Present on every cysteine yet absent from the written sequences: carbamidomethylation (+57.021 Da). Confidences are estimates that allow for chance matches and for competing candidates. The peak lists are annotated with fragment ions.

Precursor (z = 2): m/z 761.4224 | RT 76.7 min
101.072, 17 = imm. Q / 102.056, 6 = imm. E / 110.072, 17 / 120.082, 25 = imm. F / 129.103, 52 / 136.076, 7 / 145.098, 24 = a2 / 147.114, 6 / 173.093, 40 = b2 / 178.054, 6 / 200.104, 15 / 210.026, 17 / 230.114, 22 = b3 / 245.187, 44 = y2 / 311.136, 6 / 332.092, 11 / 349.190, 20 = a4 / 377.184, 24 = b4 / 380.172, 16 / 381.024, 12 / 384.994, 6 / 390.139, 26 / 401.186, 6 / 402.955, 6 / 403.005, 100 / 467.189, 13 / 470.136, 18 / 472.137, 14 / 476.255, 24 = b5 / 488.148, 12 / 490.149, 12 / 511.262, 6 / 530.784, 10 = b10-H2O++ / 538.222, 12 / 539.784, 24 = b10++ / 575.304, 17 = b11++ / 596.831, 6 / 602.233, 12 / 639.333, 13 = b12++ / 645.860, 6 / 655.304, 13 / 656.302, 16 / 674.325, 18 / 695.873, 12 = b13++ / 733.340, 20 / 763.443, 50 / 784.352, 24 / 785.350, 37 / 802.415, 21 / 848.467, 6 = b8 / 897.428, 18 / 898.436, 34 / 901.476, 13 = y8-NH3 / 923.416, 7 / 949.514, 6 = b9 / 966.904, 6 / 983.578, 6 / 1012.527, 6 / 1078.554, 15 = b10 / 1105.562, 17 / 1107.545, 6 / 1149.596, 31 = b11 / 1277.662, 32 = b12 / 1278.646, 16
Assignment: TAGFVKPFTEAQLL, 0.99
Calculated monoisotopic mass: 1520.8239 Da; Mass error: +4.2 ppm; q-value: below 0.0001; From protein: Pulmonary surfactant-associated protein D (SFTPD, P35247); Location: 267-280; Organism: Homo sapiens; Residues the ladder does not order: T1-A2, K6-F8

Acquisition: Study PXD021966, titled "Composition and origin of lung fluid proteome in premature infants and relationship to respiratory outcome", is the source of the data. Origin (species): Homo sapiens. Experimental condition: material: tracheal aspirate; clinical group: intubated premature infant with lung injury. Digestion: trypsin. The measurements used Q Exactive as the mass spectrometer and HCD for fragmentation.